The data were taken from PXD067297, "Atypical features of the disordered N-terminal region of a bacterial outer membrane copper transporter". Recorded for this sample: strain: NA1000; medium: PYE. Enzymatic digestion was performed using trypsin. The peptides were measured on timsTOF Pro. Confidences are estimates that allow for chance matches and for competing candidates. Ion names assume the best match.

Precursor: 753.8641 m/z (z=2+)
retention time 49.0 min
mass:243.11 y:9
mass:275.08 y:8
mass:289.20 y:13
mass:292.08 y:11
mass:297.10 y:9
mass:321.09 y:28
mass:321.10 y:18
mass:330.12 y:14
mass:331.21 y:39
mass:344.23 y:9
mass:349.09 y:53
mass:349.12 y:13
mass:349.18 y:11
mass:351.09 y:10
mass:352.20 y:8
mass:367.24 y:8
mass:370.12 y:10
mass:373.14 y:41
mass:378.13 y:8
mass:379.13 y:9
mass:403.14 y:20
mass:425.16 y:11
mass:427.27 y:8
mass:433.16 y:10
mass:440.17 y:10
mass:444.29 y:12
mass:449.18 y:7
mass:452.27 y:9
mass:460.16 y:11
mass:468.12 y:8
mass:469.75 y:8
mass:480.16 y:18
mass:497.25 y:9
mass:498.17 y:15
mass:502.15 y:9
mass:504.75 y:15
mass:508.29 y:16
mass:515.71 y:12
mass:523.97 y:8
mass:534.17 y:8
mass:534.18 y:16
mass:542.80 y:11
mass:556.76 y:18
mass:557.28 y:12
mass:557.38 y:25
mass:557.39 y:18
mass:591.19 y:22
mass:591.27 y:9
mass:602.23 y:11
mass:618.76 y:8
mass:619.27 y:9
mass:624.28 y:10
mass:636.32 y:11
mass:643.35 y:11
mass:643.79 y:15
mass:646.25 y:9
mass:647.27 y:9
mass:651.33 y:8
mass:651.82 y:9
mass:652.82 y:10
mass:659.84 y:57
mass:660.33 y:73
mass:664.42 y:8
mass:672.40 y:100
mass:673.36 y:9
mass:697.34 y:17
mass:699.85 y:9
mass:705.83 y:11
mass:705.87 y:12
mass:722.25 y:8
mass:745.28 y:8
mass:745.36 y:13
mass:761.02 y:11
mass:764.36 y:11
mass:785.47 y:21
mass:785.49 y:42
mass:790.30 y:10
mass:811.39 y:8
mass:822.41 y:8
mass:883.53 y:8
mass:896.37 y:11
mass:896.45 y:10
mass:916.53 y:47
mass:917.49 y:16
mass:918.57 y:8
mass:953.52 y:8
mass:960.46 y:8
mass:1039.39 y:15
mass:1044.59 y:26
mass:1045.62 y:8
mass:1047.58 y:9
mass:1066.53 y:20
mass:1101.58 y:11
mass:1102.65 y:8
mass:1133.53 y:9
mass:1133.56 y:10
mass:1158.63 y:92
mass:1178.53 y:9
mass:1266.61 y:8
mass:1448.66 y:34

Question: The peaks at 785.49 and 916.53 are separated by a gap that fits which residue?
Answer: That is a gap of 131.04, so it matches methionine (M) (residue mass 131.04).

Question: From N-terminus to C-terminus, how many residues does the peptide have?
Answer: Peptide length = 14 residues.

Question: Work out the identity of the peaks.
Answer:
331.21	y3 +GVR
444.29	y4 +L
557.38	y5 +L
672.40	y6 +D
785.49	y7 +I
916.53	y8 +M
1044.59	y9 +Q
1158.63	y11 +GG
659.84	y12^2 +C[+57.0215]
427.27	y4-17
542.80	y10-17^2
321.10	a3
745.36	p-17^2
403.14	internal C[+57.0215]GGQ
660.33	y12^2+i

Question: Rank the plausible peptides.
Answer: GMC[+57.0215]GGQMIDLLGVR (very strong, 99%)

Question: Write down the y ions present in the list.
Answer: y3, y4, y5, y6, y7, y8, y9, y11 and y12.